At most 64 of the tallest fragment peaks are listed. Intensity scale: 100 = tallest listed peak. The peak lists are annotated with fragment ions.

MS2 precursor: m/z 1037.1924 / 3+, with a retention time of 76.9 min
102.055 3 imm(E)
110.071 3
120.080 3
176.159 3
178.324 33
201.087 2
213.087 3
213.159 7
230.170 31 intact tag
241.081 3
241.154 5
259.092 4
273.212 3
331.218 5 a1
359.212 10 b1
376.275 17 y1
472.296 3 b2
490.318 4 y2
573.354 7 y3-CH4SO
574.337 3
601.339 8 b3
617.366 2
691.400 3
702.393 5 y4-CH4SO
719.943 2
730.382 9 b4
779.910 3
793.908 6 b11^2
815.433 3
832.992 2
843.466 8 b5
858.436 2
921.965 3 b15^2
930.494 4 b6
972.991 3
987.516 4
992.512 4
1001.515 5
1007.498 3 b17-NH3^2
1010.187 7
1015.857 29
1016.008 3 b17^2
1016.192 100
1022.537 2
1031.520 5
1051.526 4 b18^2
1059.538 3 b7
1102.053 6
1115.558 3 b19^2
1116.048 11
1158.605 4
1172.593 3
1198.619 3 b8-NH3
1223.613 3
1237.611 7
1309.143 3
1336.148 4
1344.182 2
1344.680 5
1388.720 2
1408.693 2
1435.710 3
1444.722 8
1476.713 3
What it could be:
  [TMT6plex]-ELEEISERLEEAGGATSAQIEM[Oxidation]NK[TMT6plex] as its M+1 isotope, weak, 45%
  [TMT6plex]-ELEEISERLEEAGGATSAQ[Deamidated]IEM[Oxidation]NK[TMT6plex], weak, 40%
The extra dalton could be deamidation or an isotope peak.

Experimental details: Sample organism: Mus musculus. Sample details: strain: C57BL/6J; material: quadriceps muscle; extract: TiO2 phosphopeptide enrichment (acetyl-lysine flow-through); sex: female; mixed groups: young, aged, aged + Corylin, pooled reference. The proteins had been digested by trypsin. Acquired on Orbitrap Fusion Lumos.